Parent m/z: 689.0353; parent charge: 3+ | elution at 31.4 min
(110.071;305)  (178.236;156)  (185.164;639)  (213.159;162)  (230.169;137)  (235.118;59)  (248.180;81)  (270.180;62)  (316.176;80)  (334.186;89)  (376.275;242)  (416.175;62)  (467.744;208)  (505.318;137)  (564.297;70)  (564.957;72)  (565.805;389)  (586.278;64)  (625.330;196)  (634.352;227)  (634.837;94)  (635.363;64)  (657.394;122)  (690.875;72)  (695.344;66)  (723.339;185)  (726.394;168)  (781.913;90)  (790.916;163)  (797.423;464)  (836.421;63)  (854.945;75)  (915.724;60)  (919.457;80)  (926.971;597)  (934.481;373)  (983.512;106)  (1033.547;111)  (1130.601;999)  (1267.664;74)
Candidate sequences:
1) VLGSQEALHPVHYEEK(+229.16), probability 0.99
Modifications: a TMT 6/10/11-plex tag on K16
Chemical formula: C90[13C]4H146N23[15N]O28
Precursor mass error: -0.1 ppm
Bonds covered: 14 of 15
Source protein: Amine oxidase (MAOA, A0ABI7VU70)
Protein positions: 979-994
Species: Felis catus
Fragment assignments:
110.071 → imm. H
185.164 → a2
213.159 → b2
230.169 → cleaved tag
235.118 → internal HP
270.180 → b3
334.186 → internal HPV
376.275 → y1
416.175 → internal SQEA
467.744 → y5 2+
505.318 → y2
565.805 → y7 2+
625.330 → y8-H2O 2+
634.837 → b12 2+
690.875 → y9 2+
726.394 → y10 2+
781.913 → y11-H2O 2+
790.916 → y11 2+
797.423 → y4
854.945 → y12 2+
926.971 → y14 2+
934.481 → y5
983.512 → y15 2+
1033.547 → y6
1130.601 → y7
1267.664 → y8

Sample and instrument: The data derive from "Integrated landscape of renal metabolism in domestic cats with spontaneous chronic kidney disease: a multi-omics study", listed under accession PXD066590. The biological source of the sample is Felis catus. The sample: material: kidney cortex. Protease for the digest: trypsin. Source instrument: Orbitrap Fusion Lumos.